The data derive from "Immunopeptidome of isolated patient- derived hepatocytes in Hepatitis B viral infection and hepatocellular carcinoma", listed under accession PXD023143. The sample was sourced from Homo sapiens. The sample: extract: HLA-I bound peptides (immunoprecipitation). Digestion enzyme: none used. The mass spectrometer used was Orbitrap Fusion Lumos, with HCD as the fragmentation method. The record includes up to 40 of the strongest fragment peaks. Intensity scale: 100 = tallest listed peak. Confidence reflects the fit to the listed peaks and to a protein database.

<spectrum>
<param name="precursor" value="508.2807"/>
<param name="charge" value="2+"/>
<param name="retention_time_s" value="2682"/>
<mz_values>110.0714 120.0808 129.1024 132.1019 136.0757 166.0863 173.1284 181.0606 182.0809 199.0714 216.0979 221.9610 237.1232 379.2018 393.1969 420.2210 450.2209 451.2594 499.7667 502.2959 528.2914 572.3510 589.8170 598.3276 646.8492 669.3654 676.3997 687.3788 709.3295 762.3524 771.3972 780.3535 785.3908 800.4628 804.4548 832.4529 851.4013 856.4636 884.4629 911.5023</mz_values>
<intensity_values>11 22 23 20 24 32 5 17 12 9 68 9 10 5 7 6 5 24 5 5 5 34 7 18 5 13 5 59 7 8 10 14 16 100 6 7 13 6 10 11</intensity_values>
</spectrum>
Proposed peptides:
1. SQIDNRAVL [secure, 99%]
Theoretical neutral mass: 1014.5458 Da
Precursor mass error: +1.0 ppm
Matched intensity: 53%
Bonds covered: 5 of 8
Observed mass: 1014.547 Da
Peaks accounted for: 132.1019 is y1+; 199.0714 is b2-NH3+; 216.0979 is b2+; 393.1969 is b7++; 499.7667 is precursor-NH3++; 572.3510 is y5+; 669.3654 is y6-H2O+; 687.3788 is y6+; 785.3908 is b7+; 800.4628 is y7+; 856.4636 is a8+; 884.4629 is b8+; 911.5023 is y8-NH3+